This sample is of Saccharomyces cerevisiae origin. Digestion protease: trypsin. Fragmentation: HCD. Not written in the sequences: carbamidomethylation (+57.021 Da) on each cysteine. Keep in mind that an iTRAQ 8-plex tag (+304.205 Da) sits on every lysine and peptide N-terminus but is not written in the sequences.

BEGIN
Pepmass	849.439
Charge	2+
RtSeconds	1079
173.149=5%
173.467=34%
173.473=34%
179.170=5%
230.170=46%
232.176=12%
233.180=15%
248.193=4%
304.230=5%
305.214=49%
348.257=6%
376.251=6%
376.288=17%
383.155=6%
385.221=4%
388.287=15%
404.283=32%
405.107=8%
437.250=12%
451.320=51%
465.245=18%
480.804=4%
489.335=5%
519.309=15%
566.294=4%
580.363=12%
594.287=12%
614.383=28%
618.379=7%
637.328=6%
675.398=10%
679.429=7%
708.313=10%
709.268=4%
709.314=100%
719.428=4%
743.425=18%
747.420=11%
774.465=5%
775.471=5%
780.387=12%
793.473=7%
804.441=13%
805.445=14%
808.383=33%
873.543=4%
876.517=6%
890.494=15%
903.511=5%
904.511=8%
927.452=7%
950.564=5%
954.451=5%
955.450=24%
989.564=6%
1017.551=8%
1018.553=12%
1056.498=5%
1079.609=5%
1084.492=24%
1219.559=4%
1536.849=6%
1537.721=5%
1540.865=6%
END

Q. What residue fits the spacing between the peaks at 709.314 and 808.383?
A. A gap of 99.069 fits valine (V), residue mass 99.068.

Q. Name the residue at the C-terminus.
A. Lysine (K).

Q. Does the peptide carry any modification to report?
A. No, none.

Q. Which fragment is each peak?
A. y_1 +K 451.320, y_2 +Y 614.383, y_3 +E 743.425, y_4 +F 890.494, y_5 +V 989.564, b_1 +C 465.245, b_2 +E 594.287, b_3 +D 709.314, b_4 +V 808.383, b_5 +F 955.450, b_6 +E 1084.492, a_1 437.250, a_2 566.294, a_4 780.387, a_5 927.452, a_6 1056.498, cleaved tag 305.214

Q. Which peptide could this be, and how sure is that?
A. CEDVFEYK [near certain]

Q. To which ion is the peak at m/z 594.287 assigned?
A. m/z 594.287, ion b_2, the first 2 residues (CE), charge 1+.

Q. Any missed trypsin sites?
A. Zero.

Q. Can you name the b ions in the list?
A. b1, b2, b3, b4, b5 and b6.